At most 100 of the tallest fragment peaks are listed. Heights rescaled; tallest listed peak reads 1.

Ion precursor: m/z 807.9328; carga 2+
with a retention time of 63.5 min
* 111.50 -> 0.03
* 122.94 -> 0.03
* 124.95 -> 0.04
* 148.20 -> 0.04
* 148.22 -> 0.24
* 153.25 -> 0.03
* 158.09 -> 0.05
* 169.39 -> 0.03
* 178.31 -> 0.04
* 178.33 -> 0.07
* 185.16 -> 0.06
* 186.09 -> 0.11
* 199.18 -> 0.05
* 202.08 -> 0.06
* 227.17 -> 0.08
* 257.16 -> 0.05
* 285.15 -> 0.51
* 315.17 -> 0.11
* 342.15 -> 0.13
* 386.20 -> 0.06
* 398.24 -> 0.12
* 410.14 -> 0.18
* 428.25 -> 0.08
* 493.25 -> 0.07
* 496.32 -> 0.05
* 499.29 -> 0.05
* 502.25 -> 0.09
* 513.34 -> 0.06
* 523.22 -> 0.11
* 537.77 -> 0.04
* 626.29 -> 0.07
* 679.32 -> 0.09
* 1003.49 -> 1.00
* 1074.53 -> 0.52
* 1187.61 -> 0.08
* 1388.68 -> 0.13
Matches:
1) LLSNIAPQVGEGFNR (0.90)
PTMs: none | Elemental formula: C71H115N21O22 | Calculated monoisotopic mass: 1613.8526 Da | Error: -0.9 ppm | Explained intensity: 66% | Bonds covered: 6 of 14 | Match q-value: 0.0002 | Neutral mass: 1613.851 Da | Specificity: one end was not made by the enzyme
Fragment matches:
mz,ion
1003.49,y9
1074.53,y10
285.15,internal QVG
1388.68,y13
315.17,internal LSN
679.32,y6
502.25,y9++
227.17,b2
428.25,b4
1187.61,y11
493.25,y4
386.20,internal SNIA
202.08,internal SN
199.18,a2
158.09,y1-NH3
537.77,y10++

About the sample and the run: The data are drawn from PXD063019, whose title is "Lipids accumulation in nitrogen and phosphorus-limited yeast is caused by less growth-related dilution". Species in the dataset: Yarrowia lipolytica and Rhodotorula toruloides. Recorded for this sample: strain: IFO0880; material: cells; method: label-free data-dependent acquisition, Orbitrap Fusion Lumos. Digestion protease: trypsin. Precursors were fragmented using HCD.